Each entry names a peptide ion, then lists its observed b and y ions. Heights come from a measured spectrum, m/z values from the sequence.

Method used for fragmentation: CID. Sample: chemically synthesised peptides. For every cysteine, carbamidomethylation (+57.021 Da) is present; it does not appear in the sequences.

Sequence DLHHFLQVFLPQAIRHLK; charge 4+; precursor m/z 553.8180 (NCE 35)
185.124 : 1 [y4(3+)]
199.132 : 1 [y3(2+)]
217.440 : 1 [b5(3+)]
222.818 : 1 [y5(3+)]
229.118 : 3 [b2]
246.498 : 1 [y6(3+)]
252.122 : 1 [b4(2+)]
255.134 : 1 [b6(3+)]
260.197 : 2 [y2]
277.182 : 1 [y4(2+)]
289.184 : 1 [y7(3+)]
297.821 : 1 [b7(3+)]
321.535 : 1 [y8(3+)]
325.656 : 3 [b5(2+)]
333.724 : 1 [y5(2+)]
359.229 : 2 [y9(3+)]
366.177 : 2 [b3]
369.243 : 2 [y6(2+)]
379.866 : 1 [b9(3+)]
382.198 : 19 [b6(2+)]
397.256 : 2 [y3]
408.252 : 2 [y10(3+)]
417.561 : 4 [b10(3+)]
433.272 : 3 [y7(2+)]
441.275 : 5 [y11(3+)]
446.227 : 68 [b7(2+)]
481.798 : 62 [y8(2+)]
483.961 : 5 [y12(3+)]
492.598 : 3 [b12(3+)]
495.761 : 41 [b8(2+)]
503.236 : 6 [b4]
516.277 : 3 [b13(3+)]
538.340 : 18 [y9(2+)]
553.357 : 1 [y4]
569.296 : 10 [b9(2+)]
570.679 : 2 [y14(3+)]
606.005 : 1 [b15(3+)]
611.875 : 59 [y10(2+)]
616.365 : 8 [y15(3+)]
625.838 : 8 [b10(2+)]
650.305 : 15 [b5]
651.692 : 9 [b16(3+)]
661.409 : 100 [y11(2+)]
666.441 : 9 [y5]
674.364 : 2 [b11(2+)]
689.386 : 6 [b17(3+)]
725.438 : 50 [y12(2+)]
737.478 : 4 [y6]
738.393 : 4 [b12(2+)]
763.389 : 15 [b6]
773.912 : 2 [b13(2+)]
781.980 : 2 [y13(2+)]
830.454 : 1 [b14(2+)]
855.514 : 3 [y14(2+)]
865.537 : 1 [y7]
891.447 : 7 [b7]
924.044 : 1 [y15(2+)]
962.589 : 3 [y8]
977.034 : 1 [b16(2+)]
990.516 : 2 [b8]
992.573 : 1 [y16(2+)]
1033.576 : 1 [b17(2+)]
1075.673 : 1 [y9]
1137.584 : 1 [b9]
1222.742 : 1 [y10]
1250.668 : 1 [b10]

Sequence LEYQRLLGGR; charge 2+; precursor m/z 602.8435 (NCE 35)
175.119 : 2 [y1]
232.140 : 1 [y2]
243.134 : 6 [b2]
258.169 : 1 [y5(2+)]
289.162 : 8 [y3]
336.219 : 1 [y6(2+)]
400.248 : 2 [y7(2+)]
402.224 : 8 [b6(2+)]
402.246 : 8 [y4]
406.197 : 1 [b3]
458.766 : 1 [b7(2+)]
481.780 : 100 [y8(2+)]
487.277 : 1 [b8(2+)]
515.330 : 13 [y5]
534.256 : 1 [b4]
546.301 : 3 [y9(2+)]
671.431 : 1 [y6]
690.357 : 7 [b5]
799.490 : 1 [y7]
803.441 : 4 [b6]
916.525 : 10 [b7]
962.553 : 1 [y8]
973.547 : 3 [b8]
1030.568 : 9 [b9]

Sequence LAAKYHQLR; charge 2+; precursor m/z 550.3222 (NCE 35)
175.119 : 8 [y1]
185.128 : 5 [b2]
256.166 : 4 [b3]
274.166 : 1 [b5(2+)]
277.164 : 1 [y4(2+)]
288.203 : 6 [y2]
342.695 : 1 [b6(2+)]
358.696 : 3 [y5(2+)]
384.261 : 8 [b4]
406.724 : 2 [b7(2+)]
416.262 : 15 [y3]
422.743 : 24 [y6(2+)]
458.262 : 65 [y7(2+)]
463.266 : 4 [b8(2+)]
493.780 : 36 [y8(2+)]
547.324 : 1 [b5]
553.320 : 12 [y4]
684.383 : 9 [b6]
716.384 : 100 [y5]
812.441 : 5 [b7]
844.479 : 14 [y6]
915.516 : 11 [y7]
925.525 : 12 [b8]
986.553 : 1 [y8]

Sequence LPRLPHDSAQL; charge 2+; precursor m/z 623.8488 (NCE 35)
211.144 : 1 [b2]
260.160 : 4 [y2]
289.195 : 1 [b5(2+)]
331.198 : 2 [y3]
357.724 : 1 [b6(2+)]
367.245 : 6 [b3]
384.188 : 1 [y7(2+)]
415.238 : 6 [b7(2+)]
418.230 : 2 [y4]
458.754 : 7 [b8(2+)]
480.329 : 15 [b4]
494.272 : 20 [b9(2+)]
518.780 : 4 [y9(2+)]
533.257 : 2 [y5]
558.301 : 100 [b10(2+)]
567.307 : 25 [y10(2+)]
577.382 : 4 [b5]
670.315 : 3 [y6]
714.441 : 16 [b6]
767.368 : 12 [y7]
829.468 : 15 [b7]
880.452 : 4 [y8]
916.500 : 3 [b8]
987.537 : 16 [b9]
1036.553 : 2 [y9]
1115.596 : 1 [b10]
1133.606 : 1 [y10]

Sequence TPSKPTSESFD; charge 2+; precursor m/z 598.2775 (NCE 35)
199.108 : 21 [b2]
256.147 : 1 [b5(2+)]
281.113 : 41 [y2]
286.140 : 8 [b3]
306.671 : 1 [b6(2+)]
350.187 : 3 [b7(2+)]
368.145 : 15 [y3]
414.235 : 45 [b4]
458.225 : 28 [b9(2+)]
497.188 : 8 [y4]
499.227 : 14 [y9(2+)]
511.287 : 4 [b5]
531.759 : 80 [b10(2+)]
547.754 : 100 [y10(2+)]
584.220 : 7 [y5]
612.335 : 17 [b6]
685.268 : 3 [y6]
699.367 : 17 [b7]
782.320 : 76 [y7]
828.410 : 74 [b8]
910.415 : 14 [y8]
915.442 : 98 [b9]
997.447 : 44 [y9]
1062.510 : 8 [b10]
1094.500 : 2 [y10]

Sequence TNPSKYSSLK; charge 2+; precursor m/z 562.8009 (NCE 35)
216.098 : 13 [b2]
260.197 : 1 [y2]
299.166 : 1 [y5(2+)]
313.151 : 3 [b3]
346.174 : 1 [b6(2+)]
347.229 : 2 [y3]
363.213 : 1 [y6(2+)]
389.690 : 1 [b7(2+)]
400.183 : 1 [b4]
406.729 : 1 [y7(2+)]
433.206 : 1 [b8(2+)]
434.261 : 4 [y4]
455.256 : 100 [y8(2+)]
512.277 : 6 [y9(2+)]
528.278 : 1 [b5]
597.324 : 10 [y5]
691.341 : 1 [b6]
725.419 : 5 [y6]
778.373 : 1 [b7]
812.451 : 6 [y7]
865.405 : 1 [b8]
909.504 : 68 [y8]
978.489 : 3 [b9]
1023.547 : 1 [y9]

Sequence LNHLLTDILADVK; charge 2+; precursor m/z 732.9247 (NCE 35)
228.134 : 2 [b2]
246.181 : 12 [y2]
361.208 : 6 [y3]
365.193 : 31 [b3]
404.222 : 1 [b7(2+)]
432.245 : 11 [y4]
437.748 : 1 [y8(2+)]
478.277 : 35 [b4]
517.306 : 1 [b9(2+)]
545.329 : 12 [y5]
591.361 : 28 [b5]
619.361 : 100 [y11(2+)]
658.413 : 15 [y6]
676.383 : 13 [y12(2+)]
692.409 : 11 [b6]
773.440 : 18 [y7]
807.436 : 11 [b7]
874.488 : 50 [y8]
920.520 : 10 [b8]
987.572 : 83 [y9]
1033.604 : 12 [b9]
1100.656 : 32 [y10]
1104.641 : 12 [b10]
1219.668 : 17 [b11]
1237.715 : 11 [y11]
1318.737 : 4 [b12]
1351.758 : 1 [y12]

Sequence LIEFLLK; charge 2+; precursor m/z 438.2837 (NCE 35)
147.113 : 1 [y1]
227.175 : 27 [b2]
260.197 : 2 [y2]
325.200 : 1 [y5(2+)]
356.218 : 4 [b3]
373.281 : 1 [y3]
381.742 : 1 [y6(2+)]
503.286 : 1 [b4]
520.349 : 9 [y4]
616.370 : 2 [b5]
649.392 : 100 [y5]
729.455 : 3 [b6]
762.476 : 5 [y6]

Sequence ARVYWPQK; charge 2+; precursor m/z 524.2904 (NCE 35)
147.113 : 1 [y1]
228.146 : 2 [b2]
245.642 : 1 [b4(2+)]
275.171 : 2 [y2]
327.214 : 1 [b3]
338.682 : 3 [b5(2+)]
361.187 : 1 [y5(2+)]
372.224 : 37 [y3]
387.208 : 11 [b6(2+)]
451.238 : 2 [b7(2+)]
488.772 : 1 [y7(2+)]
490.277 : 15 [b4]
558.303 : 6 [y4]
676.357 : 100 [b5]
721.367 : 3 [y5]
773.409 : 4 [b6]
820.435 : 6 [y6]
901.468 : 38 [b7]
976.536 : 1 [y7]

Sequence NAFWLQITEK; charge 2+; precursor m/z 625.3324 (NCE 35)
186.087 : 4 [b2]
276.155 : 4 [y2]
333.156 : 42 [b3]
366.219 : 1 [y6(2+)]
377.203 : 21 [y3]
459.258 : 2 [y7(2+)]
490.287 : 14 [y4]
519.235 : 27 [b4]
532.792 : 37 [y8(2+)]
568.311 : 5 [y9(2+)]
618.346 : 25 [y5]
632.319 : 7 [b5]
731.430 : 64 [y6]
760.378 : 9 [b6]
873.462 : 17 [b7]
917.509 : 100 [y7]
974.509 : 9 [b8]
1064.578 : 61 [y8]
1103.552 : 4 [b9]
1135.615 : 1 [y9]

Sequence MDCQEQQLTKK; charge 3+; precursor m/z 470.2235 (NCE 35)
147.113 : 1 [y1]
188.631 : 1 [y3(2+)]
245.173 : 1 [y4(2+)]
247.075 : 5 [b2]
275.208 : 1 [y2]
309.203 : 1 [y5(2+)]
373.232 : 4 [y6(2+)]
376.255 : 3 [y3]
407.105 : 2 [b3]
437.753 : 3 [y7(2+)]
489.340 : 3 [y4]
501.783 : 5 [y8(2+)]
535.164 : 2 [b4]
581.798 : 35 [y9(2+)]
617.398 : 3 [y5]
631.779 : 5 [b10(2+)]
639.311 : 100 [y10(2+)]
664.207 : 3 [b5]
745.457 : 1 [y6]
792.265 : 1 [b6]
874.499 : 1 [y7]
920.324 : 1 [b7]
1002.558 : 1 [y8]
1033.408 : 1 [b8]
1134.455 : 1 [b9]